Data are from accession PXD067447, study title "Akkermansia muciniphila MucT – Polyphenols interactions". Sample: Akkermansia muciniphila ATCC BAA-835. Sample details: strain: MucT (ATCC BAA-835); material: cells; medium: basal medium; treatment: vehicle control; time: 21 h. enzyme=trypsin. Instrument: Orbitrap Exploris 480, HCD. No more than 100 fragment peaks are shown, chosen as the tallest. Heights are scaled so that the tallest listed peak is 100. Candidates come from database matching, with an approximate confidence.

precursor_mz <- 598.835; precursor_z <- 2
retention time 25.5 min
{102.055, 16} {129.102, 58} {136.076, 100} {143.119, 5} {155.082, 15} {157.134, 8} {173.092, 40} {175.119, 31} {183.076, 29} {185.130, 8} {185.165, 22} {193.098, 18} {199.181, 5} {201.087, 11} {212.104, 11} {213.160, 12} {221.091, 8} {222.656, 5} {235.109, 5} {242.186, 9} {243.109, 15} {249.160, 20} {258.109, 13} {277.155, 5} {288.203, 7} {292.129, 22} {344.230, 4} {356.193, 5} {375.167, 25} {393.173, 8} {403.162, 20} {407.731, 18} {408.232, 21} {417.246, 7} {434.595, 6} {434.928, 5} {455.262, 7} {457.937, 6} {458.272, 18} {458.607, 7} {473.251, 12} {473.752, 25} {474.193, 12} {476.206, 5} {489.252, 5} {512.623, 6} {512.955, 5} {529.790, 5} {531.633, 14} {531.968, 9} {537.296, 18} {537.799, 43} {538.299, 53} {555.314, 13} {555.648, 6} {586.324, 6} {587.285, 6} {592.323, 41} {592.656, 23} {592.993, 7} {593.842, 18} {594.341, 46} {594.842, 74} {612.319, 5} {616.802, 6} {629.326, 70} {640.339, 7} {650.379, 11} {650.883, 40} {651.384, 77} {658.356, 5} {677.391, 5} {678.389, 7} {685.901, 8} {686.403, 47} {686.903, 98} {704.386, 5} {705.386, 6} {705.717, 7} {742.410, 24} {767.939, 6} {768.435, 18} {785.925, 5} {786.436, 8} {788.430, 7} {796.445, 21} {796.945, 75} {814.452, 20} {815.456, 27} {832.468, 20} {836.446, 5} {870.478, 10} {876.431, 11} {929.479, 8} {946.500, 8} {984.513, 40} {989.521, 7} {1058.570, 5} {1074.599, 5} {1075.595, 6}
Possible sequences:
- IVNQLPDELR (90%)
Mods: none | Calculated monoisotopic mass: 1195.6561 Da | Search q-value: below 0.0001 | Protein match: mannose-1-phosphate guanylyltransferase (Amuc_1192, B2URD2) | Location: 343-352 | Order not shown by the fragments: I1-V2, N3-Q4, P6-D7
Fragment annotation:
102.055	imm(E)
175.119	y1
185.165	a2
213.160	b2
288.203	y2
417.246	y3
455.262	b4
629.326	y5
742.410	y6
984.513	y8